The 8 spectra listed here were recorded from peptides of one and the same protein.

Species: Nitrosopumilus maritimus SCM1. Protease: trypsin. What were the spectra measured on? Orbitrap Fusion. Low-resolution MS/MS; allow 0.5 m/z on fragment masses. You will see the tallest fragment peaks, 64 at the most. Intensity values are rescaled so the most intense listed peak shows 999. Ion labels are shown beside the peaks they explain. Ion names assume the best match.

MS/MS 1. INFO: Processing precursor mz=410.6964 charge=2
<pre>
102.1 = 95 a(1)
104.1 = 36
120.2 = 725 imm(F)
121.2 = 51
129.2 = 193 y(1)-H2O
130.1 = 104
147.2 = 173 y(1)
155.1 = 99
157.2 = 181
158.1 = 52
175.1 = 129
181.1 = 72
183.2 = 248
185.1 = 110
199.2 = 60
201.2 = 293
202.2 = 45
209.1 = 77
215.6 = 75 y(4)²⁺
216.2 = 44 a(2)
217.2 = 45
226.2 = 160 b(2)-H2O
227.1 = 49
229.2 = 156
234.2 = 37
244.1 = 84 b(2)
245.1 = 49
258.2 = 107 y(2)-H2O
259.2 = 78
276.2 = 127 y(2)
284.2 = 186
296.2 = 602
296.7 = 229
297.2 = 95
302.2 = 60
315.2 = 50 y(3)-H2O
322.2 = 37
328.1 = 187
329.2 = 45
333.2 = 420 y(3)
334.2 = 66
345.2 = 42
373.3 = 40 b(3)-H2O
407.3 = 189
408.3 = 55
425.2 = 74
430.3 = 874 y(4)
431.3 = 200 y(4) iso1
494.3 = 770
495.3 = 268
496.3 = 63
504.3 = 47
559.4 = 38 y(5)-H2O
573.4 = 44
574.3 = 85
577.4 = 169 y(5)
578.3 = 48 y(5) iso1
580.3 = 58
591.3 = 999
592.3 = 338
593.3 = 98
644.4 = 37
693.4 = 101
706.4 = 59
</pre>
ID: ENFPGEK
Probability correct: 99%
Next best: none in contention

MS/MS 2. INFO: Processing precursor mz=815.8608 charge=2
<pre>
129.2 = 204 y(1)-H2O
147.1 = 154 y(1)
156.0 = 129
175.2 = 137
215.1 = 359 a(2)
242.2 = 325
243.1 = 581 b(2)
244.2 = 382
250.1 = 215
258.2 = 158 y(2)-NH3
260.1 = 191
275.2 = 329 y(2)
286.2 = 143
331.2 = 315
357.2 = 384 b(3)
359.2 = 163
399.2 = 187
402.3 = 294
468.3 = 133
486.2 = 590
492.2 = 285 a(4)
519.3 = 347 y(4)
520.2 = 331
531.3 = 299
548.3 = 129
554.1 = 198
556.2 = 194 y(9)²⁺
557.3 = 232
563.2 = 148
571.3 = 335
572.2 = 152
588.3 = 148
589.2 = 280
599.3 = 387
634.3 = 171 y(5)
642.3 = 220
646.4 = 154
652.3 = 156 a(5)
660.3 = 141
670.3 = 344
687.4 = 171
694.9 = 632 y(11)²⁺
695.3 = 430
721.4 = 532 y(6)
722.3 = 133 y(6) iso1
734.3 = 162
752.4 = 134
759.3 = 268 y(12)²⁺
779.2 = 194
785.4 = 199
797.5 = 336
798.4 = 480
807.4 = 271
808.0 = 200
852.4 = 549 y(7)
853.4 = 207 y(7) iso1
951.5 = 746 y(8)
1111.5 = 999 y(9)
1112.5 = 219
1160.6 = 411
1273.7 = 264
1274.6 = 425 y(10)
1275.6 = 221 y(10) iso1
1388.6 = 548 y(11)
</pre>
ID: LENYC[+57.0215]VMSDEDKK
Probability correct: 99%
Next best: none in contention

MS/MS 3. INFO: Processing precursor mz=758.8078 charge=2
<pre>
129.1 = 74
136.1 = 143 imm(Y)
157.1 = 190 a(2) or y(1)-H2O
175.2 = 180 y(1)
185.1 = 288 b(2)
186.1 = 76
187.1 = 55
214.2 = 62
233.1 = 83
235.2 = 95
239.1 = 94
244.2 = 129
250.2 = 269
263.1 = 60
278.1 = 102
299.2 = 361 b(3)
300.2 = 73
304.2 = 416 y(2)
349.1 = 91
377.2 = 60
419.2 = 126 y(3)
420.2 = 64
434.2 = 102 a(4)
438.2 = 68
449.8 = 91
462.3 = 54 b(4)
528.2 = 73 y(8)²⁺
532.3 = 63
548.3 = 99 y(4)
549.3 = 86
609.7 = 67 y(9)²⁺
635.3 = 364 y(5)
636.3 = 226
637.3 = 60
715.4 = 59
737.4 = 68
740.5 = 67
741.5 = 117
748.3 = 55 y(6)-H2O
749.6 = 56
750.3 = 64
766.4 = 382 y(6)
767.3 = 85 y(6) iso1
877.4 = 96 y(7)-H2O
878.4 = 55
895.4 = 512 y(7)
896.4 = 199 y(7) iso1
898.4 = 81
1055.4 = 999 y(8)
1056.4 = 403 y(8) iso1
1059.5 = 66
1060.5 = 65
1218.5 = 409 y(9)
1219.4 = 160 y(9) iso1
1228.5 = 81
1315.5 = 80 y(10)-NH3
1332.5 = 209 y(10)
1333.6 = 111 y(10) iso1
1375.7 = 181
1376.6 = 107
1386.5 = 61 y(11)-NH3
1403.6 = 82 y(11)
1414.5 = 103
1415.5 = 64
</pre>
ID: LANYC[+57.0215]EMSEDER
Probability correct: 99%
Next best: none in contention

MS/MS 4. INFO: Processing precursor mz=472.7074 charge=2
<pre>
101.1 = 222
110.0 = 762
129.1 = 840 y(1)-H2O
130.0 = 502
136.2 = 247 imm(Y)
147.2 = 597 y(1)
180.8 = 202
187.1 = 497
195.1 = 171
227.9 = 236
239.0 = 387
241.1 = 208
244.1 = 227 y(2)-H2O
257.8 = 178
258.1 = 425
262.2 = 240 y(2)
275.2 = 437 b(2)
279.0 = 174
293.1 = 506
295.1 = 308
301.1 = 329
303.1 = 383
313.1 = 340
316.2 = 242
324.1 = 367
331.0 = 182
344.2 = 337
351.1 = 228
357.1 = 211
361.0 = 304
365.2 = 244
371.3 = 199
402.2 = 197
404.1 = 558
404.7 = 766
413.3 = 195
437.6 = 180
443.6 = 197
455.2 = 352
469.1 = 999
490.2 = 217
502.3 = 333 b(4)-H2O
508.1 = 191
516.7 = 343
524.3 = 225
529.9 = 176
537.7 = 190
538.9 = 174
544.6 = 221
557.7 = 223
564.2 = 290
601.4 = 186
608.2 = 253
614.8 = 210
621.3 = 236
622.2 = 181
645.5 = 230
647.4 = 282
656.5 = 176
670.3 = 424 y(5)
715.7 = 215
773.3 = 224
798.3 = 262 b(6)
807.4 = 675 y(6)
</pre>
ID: HHMNYDK
Probability correct: 99%
Next best: none in contention

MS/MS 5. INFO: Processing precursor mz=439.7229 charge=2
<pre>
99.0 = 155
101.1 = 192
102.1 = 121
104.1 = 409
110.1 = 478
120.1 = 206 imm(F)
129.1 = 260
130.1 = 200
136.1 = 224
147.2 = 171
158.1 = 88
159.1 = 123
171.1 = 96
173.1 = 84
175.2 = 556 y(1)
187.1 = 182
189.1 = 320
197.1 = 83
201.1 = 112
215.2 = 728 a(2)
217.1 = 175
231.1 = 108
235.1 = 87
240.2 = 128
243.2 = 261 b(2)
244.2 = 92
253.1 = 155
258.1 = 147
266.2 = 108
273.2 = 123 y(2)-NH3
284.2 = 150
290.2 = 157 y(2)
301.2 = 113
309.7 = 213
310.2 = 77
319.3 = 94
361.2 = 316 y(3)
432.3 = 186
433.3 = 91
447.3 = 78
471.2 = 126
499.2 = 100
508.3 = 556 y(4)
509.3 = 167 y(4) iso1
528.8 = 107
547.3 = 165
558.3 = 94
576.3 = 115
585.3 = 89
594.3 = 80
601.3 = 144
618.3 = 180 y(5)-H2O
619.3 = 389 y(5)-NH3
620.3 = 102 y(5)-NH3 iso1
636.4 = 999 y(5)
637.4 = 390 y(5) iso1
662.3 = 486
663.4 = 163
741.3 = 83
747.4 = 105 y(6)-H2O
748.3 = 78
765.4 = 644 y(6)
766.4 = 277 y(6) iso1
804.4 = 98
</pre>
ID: IEQFADR
Probability correct: 99%
Next best: none in contention

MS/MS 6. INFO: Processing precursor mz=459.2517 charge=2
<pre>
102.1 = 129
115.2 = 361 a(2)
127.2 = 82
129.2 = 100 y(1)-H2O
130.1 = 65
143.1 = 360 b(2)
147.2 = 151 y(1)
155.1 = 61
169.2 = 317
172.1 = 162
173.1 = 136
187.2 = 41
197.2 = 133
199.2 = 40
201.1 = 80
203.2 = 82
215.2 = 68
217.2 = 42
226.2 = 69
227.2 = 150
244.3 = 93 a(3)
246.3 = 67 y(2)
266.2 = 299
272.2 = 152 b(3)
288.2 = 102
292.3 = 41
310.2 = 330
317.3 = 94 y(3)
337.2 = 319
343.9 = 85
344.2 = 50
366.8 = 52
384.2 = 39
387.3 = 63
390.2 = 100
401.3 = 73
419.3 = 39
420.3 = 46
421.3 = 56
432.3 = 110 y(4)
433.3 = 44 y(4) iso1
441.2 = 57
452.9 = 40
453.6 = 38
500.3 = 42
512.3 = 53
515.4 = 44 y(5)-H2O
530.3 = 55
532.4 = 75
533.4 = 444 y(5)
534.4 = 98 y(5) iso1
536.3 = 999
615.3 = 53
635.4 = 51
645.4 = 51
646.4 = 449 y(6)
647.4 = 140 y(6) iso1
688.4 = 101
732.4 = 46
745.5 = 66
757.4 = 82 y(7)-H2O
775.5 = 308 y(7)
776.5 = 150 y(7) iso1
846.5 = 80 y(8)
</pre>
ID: AAEITDAVK
Probability correct: 99%
Next best: none in contention

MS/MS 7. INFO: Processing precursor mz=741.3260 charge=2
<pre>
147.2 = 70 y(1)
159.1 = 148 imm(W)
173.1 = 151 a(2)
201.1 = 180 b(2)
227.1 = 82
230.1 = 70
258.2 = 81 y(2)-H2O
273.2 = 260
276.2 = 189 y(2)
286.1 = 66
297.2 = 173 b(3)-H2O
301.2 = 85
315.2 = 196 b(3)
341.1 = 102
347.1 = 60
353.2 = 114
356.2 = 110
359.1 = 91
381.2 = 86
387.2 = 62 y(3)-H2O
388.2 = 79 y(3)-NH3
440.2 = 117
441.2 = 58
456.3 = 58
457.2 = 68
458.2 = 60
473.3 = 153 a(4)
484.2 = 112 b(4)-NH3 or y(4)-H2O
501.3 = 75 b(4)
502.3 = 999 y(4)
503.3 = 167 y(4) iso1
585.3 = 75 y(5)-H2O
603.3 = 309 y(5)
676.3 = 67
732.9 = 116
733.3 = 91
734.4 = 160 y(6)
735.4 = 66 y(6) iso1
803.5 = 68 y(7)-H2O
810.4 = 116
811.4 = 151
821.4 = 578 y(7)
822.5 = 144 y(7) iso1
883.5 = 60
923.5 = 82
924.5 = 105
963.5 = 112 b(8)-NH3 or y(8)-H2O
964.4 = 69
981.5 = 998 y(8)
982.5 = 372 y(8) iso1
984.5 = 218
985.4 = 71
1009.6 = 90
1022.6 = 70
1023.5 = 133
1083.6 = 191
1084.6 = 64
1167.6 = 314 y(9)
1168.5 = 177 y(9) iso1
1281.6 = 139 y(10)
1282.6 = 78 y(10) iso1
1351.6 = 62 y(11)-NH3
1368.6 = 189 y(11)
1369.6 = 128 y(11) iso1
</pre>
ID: ISNWC[+57.0215]SMTPEEK
Probability correct: 99%
Next best: none in contention

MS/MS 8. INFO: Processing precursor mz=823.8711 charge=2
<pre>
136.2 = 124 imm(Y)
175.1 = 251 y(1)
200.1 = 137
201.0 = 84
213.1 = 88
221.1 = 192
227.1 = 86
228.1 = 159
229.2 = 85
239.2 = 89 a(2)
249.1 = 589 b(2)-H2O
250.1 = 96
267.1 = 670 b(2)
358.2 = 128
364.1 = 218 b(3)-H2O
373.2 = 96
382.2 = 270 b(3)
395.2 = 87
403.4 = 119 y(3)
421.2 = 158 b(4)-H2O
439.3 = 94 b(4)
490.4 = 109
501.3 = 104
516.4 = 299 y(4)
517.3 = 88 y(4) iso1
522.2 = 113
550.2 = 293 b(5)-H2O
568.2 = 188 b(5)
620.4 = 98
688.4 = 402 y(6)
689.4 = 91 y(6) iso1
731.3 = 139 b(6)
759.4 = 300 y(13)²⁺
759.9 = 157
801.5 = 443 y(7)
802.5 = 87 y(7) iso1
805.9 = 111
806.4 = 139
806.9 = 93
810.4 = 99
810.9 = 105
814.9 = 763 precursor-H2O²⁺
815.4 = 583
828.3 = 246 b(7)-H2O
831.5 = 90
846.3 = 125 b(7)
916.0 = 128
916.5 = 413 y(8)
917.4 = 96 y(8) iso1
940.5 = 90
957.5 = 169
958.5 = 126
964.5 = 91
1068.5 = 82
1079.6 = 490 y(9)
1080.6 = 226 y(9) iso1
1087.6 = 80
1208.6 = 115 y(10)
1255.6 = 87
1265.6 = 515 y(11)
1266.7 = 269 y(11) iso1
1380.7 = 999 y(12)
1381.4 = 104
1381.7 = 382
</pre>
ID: EHDGEYDLGDLLDR
Probability correct: 99%
Next best: none in contention

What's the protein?
Periplasmic ligand-binding sensor protein (Nmar_0363, A9A475).

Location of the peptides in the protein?
IEQFADR (116-122), LANYCEMSEDER (123-134), ENFPGEK (144-150), EHDGEYDLGDLLDR (151-164), LENYCVMSDEDKK (238-250), HHMNYDK (301-307), AAEITDAVK (317-325), ISNWCSMTPEEK (329-340).

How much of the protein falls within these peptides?
81 of 528 residues; coverage 15%.